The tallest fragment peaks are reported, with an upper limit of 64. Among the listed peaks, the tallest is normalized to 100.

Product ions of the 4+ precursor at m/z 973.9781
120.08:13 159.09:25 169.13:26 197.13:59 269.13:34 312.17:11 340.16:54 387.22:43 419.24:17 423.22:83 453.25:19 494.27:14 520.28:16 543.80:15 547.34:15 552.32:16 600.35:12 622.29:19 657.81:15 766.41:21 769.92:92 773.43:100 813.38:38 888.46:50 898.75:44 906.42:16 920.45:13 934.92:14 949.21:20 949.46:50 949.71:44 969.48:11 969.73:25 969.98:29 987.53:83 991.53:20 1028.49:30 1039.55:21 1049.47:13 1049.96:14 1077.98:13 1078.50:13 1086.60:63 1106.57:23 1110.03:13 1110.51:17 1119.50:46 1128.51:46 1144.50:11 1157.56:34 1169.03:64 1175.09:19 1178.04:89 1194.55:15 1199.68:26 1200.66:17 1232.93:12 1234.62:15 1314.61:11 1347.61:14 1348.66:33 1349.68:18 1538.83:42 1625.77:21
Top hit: RPPGPASQSLWGNPTQYPFWPGGMDEPSITDLHTR
Confidence: 0.60
Alternative assignments: another sequence or form (0.40)
Neutral mass: 3891.883 Da
Peak identities: y15++ 813.38 | b13+ 1348.66 | y18++ 1028.49 | precursor-NH3++++ iso1 969.98 | precursor-NH3++++ 969.73 | immonium W 159.09 | y9+ 1039.55 | y15+ 1625.77 | b10+ 991.53 | y16++ 906.42 | y9++ 520.28 | b12+ 1234.62 | y19++ 1110.03 | immonium F 120.08 | y5-H2O++ 312.17 | precursor-H2O++++ 969.48

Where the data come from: The sample comes from Mus musculus. Digestion of the proteins employed trypsin. Mass spectrometer Orbitrap Exploris 480, fragmentation HCD.